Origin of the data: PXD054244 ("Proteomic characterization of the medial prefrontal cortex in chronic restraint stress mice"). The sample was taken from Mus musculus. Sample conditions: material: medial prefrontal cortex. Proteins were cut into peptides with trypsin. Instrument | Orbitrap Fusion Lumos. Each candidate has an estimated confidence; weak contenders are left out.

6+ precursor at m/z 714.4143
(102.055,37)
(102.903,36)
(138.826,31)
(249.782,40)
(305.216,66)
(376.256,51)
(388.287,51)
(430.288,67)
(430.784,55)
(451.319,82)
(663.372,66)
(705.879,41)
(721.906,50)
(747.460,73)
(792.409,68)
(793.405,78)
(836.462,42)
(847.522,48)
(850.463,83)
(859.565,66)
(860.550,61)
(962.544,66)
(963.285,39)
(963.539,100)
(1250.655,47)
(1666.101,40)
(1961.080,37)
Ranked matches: {"(tmtpro)-APFTEITQHLEQILEQQPEATPLAK(tmtpro)PPLTK(tmtpro)": "about even"}
Observed mass: 4280.442 Da
Marked peaks:
963.539	b6
850.463	b5
451.319	y1
430.288	y5^2
305.216	intact tag
859.565	y5
376.256	b1
721.906	b10^2
102.055	imm(E)